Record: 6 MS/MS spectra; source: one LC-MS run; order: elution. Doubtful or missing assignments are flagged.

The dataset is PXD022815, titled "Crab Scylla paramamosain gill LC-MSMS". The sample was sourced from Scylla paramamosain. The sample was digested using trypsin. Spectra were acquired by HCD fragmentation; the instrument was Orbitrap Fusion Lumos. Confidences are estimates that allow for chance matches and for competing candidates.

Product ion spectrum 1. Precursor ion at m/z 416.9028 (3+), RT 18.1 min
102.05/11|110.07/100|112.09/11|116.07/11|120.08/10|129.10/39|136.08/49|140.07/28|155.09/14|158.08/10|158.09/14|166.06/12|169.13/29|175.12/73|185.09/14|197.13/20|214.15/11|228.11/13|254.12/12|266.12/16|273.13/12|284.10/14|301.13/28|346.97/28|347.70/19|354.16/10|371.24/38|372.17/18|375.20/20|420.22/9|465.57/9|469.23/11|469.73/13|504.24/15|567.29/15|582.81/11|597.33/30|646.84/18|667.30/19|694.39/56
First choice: ETPVKPPEPVR
Certainty: fairly confident
Not ruled out: -
Peak labels: 175.12 y1+, 694.39 y6+, 371.24 y3+, 597.33 y5+, 347.70 y6++, 158.09 y1-NH3+, 112.09 imm. R-NH3, 102.05 a1+

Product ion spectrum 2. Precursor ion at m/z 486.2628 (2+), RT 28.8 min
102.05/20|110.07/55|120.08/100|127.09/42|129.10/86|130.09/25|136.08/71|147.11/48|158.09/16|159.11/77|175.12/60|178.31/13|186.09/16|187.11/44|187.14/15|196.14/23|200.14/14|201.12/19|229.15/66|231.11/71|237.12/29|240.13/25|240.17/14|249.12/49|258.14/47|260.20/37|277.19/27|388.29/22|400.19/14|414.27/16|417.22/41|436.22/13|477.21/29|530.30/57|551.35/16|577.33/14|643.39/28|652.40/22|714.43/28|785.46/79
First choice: none found

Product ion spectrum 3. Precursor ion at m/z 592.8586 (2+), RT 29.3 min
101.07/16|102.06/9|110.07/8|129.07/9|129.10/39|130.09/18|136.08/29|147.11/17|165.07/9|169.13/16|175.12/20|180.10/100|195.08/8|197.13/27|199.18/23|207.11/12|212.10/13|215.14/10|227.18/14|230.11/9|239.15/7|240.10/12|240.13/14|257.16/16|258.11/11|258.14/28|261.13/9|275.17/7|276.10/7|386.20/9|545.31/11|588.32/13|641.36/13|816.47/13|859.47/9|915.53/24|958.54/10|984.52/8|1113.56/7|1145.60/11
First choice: IIVGTLGGGAK[+43.0058]R
Certainty: doubtful
Not ruled out: -
Peak labels: 199.18 a2+, 175.12 y1+, 227.18 b2+, 588.32 y6+, 958.54 y10+, 859.47 y9+

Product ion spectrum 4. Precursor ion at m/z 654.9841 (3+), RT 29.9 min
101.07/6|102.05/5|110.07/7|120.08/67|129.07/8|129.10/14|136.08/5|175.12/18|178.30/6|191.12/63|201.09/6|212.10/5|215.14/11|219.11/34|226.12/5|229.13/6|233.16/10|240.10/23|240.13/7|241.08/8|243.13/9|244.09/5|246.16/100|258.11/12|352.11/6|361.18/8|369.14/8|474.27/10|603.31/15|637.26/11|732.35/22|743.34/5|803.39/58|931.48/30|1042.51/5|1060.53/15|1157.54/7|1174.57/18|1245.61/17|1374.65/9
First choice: AFIEQEANEKAEEIDAR
Certainty: confident
Not ruled out: -
Peak labels: 246.16 y2+, 120.08 imm. F, 191.12 a2+, 803.39 y7+, 219.11 b2+, 931.48 y8+, 240.10 internal EQ-H2O, 732.35 y6+, 175.12 y1+, 1174.57 y10+, 1245.61 y11+, 603.31 y5+, 1060.53 y9+, 258.11 internal EQ, 215.14 internal IE-CO, 474.27 y4+, 1374.65 y12+, 243.13 internal IE, 361.18 y3+, 1157.54 y10-NH3+, 201.09 internal EA, 229.13 y2-NH3+, 101.07 imm. Q, 244.09 internal NE, 102.05 imm. E, 743.34 y13-NH3++, 1042.51 y9-H2O+

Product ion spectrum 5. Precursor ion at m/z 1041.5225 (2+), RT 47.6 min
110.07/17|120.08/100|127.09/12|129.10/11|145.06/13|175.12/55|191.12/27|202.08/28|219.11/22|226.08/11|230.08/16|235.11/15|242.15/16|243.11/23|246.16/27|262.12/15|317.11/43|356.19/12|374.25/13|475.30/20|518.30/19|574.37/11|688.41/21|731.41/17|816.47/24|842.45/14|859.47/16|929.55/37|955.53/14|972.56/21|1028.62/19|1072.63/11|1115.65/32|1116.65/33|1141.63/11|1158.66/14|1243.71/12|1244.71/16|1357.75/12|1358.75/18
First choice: [+43.0058]-FASGGDFNQSVLQNVTKAR
Certainty: fairly confident
Not ruled out: -
Peak labels: 120.08 imm. F, 175.12 y1+, 317.11 internal SGGD, 929.55 y8+, 1116.65 y10+ iso1, 1115.65 y10+, 202.08 internal SGG, 246.16 y2+, 816.47 y7+, 243.11 internal NQ, 688.41 y6+, 475.30 y4+, 1028.62 y9+, 1358.75 y12+ iso1, 230.08 internal GGD, 242.15 internal LQ, 1244.71 y11+ iso1, 262.12 b2+, 145.06 internal SG, 374.25 y3+, 1243.71 y11+, 356.19 internal LQN, 1357.75 y12+, 574.37 y5+

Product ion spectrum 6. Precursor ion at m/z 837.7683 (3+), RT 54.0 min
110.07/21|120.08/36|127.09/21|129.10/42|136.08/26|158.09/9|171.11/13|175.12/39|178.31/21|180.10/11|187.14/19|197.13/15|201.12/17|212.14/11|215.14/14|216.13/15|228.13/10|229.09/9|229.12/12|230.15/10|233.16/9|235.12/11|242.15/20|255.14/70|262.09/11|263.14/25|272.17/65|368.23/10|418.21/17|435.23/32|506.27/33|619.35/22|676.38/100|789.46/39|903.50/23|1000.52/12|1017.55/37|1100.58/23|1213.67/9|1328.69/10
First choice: LTK[+43.0058]SKEEFIDLM[+15.9949]NNLGLAYPR
Certainty: leaning
Not ruled out: LTKSK[+43.0058]EEFIDLM[+15.9949]NNLGLAYPR (doubtful)
Peak labels, taking the likeliest candidate: 676.38 y6+, 255.14 y2-NH3+, 272.17 y2+, 789.46 y7+, 175.12 y1+, 1017.55 y9+, 120.08 imm. F, 506.27 y4+, 435.23 y3+, 136.08 imm. Y, 1100.58 y10-CH4SO+, 903.50 y8+, 619.35 y5+, 242.15 internal GLA, 187.14 a2+, 201.12 internal ID-CO, 418.21 y3-NH3+, 216.13 internal SK, 197.13 b2-H2O+, 215.14 b2+, 171.11 internal LG, 1000.52 y9-NH3+, 229.12 internal ID, 262.09 internal M[+15.9949]N, 228.13 b4-H2O++, 1328.69 y12-CH4SO+, 368.23 b3-H2O+, 1213.67 y11-CH4SO+, 229.09 internal NN, 158.09 y1-NH3+